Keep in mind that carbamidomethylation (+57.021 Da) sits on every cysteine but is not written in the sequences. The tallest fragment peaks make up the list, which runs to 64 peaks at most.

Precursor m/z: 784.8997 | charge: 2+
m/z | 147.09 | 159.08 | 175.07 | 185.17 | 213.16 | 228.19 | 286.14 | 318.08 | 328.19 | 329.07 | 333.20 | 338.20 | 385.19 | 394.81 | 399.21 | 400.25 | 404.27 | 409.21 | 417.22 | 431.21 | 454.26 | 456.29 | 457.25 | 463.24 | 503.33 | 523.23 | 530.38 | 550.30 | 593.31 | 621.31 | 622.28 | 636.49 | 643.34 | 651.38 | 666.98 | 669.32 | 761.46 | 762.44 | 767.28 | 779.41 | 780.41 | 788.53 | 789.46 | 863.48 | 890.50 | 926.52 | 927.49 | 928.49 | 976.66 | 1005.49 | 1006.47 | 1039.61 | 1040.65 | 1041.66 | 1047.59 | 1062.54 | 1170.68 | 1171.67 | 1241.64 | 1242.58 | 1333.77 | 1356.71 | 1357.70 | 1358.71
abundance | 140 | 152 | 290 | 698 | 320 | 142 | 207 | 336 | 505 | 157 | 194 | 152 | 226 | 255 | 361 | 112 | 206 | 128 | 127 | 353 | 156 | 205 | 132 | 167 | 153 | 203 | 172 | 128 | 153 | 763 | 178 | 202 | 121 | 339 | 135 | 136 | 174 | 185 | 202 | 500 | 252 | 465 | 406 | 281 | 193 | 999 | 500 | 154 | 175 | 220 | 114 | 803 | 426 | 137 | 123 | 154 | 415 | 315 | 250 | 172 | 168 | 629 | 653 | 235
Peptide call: IVDAMLFQQNAYR
Reliability: 0.99
Molecular formula: C70H109N19O20S; Monoisotopic mass: 1567.7817 Da; Share of listed intensity explained: 59%; Bond coverage: 11 of 12; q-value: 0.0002; Protein match: Uncharacterized protein (30M24.380, Q586P5); Protein positions: 407-419; Species: Trypanosoma brucei; Measured neutral mass: 1567.785 Da; Order not shown by the fragments: I1-V2
Marked peaks: 175.07 [y_1] | 338.20 [y_2] | 409.21 [y_3] | 523.23 [y_4] | 651.38 [y_5] | 779.41 [y_6] | 926.52 [y_7] | 1039.61 [y_8] | 1170.68 [y_9] | 1241.64 [y_10] | 621.31 [y_10++] | 1356.71 [y_11] | 213.16 [b_2] | 328.19 [b_3] | 399.21 [b_4] | 530.38 [b_5] | 643.34 [b_6] | 185.17 [a_2] | 890.50 [a_8] | 762.44 [a_7 or y_6-NH3] | 400.25 [b_4 M+1] | 780.41 [y_6 M+1] | 927.49 [y_7 M+1] | 1040.65 [y_8 M+1] | 1171.67 [y_9 M+1] | 1242.58 [y_10 M+1] | 1357.70 [y_11 M+1]

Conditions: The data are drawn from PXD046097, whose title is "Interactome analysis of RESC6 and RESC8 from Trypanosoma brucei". The sample was prepared from Trypanosoma brucei. Recorded for this sample: strain: procyclic form 29-13; material: mitochondrial extract; extract: streptavidin pulldown of biotinylated proteins; genotype: RESC6-TurboID, RESC14 RNAi. Enzymatic digestion was performed using trypsin. For these measurements the instrument was Orbitrap Fusion Lumos and fragmentation was done by HCD. Low-resolution MS/MS; allow 0.5 m/z on fragment masses.